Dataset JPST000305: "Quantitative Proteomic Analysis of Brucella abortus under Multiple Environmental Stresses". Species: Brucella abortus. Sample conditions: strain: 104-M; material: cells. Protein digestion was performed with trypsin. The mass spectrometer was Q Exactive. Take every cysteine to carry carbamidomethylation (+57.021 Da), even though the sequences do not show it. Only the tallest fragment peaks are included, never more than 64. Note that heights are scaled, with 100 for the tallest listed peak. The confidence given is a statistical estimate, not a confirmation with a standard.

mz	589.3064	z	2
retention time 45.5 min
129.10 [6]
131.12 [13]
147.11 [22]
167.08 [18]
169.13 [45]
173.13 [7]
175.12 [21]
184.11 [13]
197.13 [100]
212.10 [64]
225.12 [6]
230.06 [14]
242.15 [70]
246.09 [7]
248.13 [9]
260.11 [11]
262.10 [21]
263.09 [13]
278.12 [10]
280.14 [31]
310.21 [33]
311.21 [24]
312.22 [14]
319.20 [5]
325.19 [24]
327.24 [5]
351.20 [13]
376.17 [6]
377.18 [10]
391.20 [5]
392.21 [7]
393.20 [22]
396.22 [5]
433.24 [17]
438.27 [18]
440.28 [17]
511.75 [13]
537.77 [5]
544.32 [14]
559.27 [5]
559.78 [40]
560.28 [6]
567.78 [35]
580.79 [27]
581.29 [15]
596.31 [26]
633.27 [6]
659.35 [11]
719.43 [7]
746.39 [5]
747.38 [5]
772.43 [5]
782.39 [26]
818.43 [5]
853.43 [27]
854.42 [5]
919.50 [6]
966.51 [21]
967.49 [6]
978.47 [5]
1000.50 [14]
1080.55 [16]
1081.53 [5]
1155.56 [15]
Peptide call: PNLAWYNATK
How sure: high, 99%
Other possibilities: -
PTMs: none
Formula: C55H80N14O15
Calculated monoisotopic mass: 1176.5928 Da
Matched intensity: 25%
Cleavages seen: 7 of 9
From protein: Oxidoreductase, short-chain dehydrogenase/reductase family (BruAb2_0953, Q576U9)
Residues: 151-160
Taxon: Brucella abortus
Precursor neutral mass: 1176.598 Da
Labelled peaks:
ion	m/z
y1-H2O	129.10
a2	184.11
b2	212.10
y3	319.20
b3	325.19
b4	396.22
y4	433.24
parent-NH3^2+	580.79
y5	596.31
y6	782.39
y7	853.43
y8	966.51
y9	1080.55